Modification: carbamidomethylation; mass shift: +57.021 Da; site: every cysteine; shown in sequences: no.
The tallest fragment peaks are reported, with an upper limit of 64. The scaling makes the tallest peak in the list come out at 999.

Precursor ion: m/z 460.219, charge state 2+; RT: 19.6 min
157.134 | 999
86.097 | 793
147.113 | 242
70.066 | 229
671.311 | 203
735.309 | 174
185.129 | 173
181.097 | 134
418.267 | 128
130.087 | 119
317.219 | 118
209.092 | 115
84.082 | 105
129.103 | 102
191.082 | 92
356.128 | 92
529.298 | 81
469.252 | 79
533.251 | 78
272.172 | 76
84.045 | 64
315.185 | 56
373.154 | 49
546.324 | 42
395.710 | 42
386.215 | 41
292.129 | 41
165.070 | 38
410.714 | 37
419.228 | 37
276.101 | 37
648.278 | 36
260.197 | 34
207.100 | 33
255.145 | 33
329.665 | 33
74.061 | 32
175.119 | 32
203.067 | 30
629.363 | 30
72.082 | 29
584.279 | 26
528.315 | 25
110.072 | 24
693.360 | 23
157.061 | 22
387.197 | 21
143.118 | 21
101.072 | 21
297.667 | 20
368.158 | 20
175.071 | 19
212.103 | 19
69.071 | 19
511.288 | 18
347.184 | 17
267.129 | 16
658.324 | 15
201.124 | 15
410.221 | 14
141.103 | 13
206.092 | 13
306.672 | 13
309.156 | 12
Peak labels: 70.066 = imm(P) | 86.097 = imm(L/I) | 157.134 = a2 | 175.071 = internal-SD-CO | 175.119 = y1 | 185.129 = b2 | 201.124 = internal-IS | 203.067 = internal-SD | 212.103 = internal-NP | 255.145 = y2-NH3 | 267.129 = y4^2 | 272.172 = y2 | 368.158 = y6^2 | 386.215 = y3 | 469.252 = y4-CH4SO | 533.251 = y4 | 584.279 = y5-CH4SO | 671.311 = y6-CH4SO | 735.309 = y6
Best match: AISDM[Oxidation]NPR 0.99
Theoretical neutral mass: 918.4229 Da | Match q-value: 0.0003 | Protein: Bactericidal permeability-increasing protein (LOC115583869, A0A671Z349) | Protein's organism: Sparus aurata

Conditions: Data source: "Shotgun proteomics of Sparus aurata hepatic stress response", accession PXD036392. The sample derives from Sparus aurata. Conditions of this sample: material: liver; trial: net handling; time: 45 days. Peptides were produced with trypsin as the protease. The mass spectrometer was Q Exactive.